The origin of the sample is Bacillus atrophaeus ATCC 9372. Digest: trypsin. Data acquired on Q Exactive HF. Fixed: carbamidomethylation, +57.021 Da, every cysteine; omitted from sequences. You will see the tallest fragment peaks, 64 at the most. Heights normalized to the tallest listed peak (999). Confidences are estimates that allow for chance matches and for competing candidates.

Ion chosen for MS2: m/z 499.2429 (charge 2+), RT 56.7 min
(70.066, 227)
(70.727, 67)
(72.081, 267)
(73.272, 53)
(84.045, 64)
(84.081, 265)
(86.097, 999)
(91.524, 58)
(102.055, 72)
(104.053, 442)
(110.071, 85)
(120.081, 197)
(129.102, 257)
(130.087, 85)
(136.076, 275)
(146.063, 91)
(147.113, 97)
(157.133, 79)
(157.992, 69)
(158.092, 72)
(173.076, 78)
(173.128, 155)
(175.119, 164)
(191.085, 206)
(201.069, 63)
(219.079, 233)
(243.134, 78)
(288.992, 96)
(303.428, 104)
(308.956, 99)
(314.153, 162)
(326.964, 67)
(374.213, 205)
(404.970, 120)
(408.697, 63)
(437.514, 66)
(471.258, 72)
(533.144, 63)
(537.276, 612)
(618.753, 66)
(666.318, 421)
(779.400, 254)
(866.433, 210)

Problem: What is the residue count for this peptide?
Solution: 9 residues long.

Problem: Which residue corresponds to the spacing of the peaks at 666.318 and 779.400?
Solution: The observed gap, 113.082, agrees with the residue mass of leucine or isoleucine (L/I), 113.084.

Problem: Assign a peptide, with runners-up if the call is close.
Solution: MSLEYAAGR (confidence 0.99)

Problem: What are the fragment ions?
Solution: 175.12: y1+; 374.21: y4+; 537.28: y5+; 666.32: y6+; 779.40: y7+; 866.43: y8+; 219.08: b2+; 158.09: y1-NH3+; 201.07: b2-H2O+; 314.15: b3-H2O+; 191.09: a2+; 243.13: int. LE; 84.05: imm. E-H2O; 86.10: imm. L/I; 102.06: imm. E; 104.05: imm. M; 136.08: imm. Y

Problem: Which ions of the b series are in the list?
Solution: b2.